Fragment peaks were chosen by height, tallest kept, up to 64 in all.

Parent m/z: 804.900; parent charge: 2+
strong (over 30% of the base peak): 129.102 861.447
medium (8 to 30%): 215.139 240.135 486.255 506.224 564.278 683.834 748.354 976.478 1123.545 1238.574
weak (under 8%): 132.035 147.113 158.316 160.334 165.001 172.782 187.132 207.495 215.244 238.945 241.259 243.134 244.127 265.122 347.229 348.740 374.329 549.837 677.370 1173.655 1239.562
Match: LEKDFDPSIGC(+57.02)SIK - 99%
Molecular formula: C70H113N17O24S | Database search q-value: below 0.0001 | Precursor neutral mass: 1607.785 Da | Order not shown by the fragments: L1-E2, P7-S8, G10-C11, S12-I13
Peak labels: 129.102 (y1-H2O+), 147.113 (y1+), 215.139 (a2+), 243.134 (b2+), 244.127 (internal-KD), 347.229 (y3+), 486.255 (b4+), 506.224 (internal-KDFD), 564.278 (y5+), 677.370 (y6+), 683.834 (y12++), 748.354 (b6+), 861.447 (y8+), 976.478 (y9+), 1123.545 (y10+), 1238.574 (y11+)

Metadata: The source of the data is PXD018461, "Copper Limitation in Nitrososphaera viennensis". The material is from Nitrososphaera viennensis EN76. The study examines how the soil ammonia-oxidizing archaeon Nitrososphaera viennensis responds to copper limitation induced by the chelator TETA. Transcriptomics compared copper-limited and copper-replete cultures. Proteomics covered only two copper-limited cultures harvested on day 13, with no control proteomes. Sample conditions: strain: EN76; material: cells; treatment: copper limitation (TETA chelator); time: 13 days; extract: TRIzol protein extract. Digested with trypsin. The spectra were recorded on Q Exactive Plus. These are deconvoluted peaks, so an ion of higher charge, the precursor included, can appear at its 1+ m/z.